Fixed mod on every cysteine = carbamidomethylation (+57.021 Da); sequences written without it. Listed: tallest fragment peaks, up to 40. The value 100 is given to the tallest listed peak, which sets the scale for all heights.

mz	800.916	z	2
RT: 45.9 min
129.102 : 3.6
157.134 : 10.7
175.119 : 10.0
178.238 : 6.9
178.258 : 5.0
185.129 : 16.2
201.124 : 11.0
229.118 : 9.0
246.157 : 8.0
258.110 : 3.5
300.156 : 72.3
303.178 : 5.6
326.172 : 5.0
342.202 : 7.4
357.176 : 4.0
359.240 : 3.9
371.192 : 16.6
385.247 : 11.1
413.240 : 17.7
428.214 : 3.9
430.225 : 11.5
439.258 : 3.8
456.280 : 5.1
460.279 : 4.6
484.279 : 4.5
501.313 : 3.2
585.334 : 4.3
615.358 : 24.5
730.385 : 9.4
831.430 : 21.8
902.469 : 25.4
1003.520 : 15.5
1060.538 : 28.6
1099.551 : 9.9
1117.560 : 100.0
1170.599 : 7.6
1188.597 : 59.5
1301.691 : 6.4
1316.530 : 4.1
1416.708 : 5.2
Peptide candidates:
- LADLAGGTATDNAAIAR [high, 99%]
Modifications: none | Monoisotopic mass: 1599.8216 Da | Intensity explained: 87% | Bonds covered: 14 of 16 | Cleavage: one end was not made by the enzyme | Residues the ladder does not order: L1-A2
Fragment annotation:
157.134 → a2
175.119 → y1
185.129 → b2
201.124 → internal-DL-CO
229.118 → internal-DL
246.157 → y2
300.156 → b3
357.176 → internal-DLAG
359.240 → y3
371.192 → internal-ADLA
385.247 → a4
413.240 → b4
456.280 → a5
484.279 → b5
501.313 → y5
615.358 → y6
730.385 → y7
831.430 → y8
902.469 → y9
1003.520 → y10
1060.538 → y11
1099.551 → y12-H2O
1117.560 → y12
1188.597 → y13
1301.691 → y14
1416.708 → y15

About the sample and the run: The origin of the sample is Moorella thermoacetica ATCC 39073. The sample: strain: ATCC 39073. For digestion, trypsin was used. The instrument was Orbitrap Fusion Lumos, and the fragmentation method was HCD.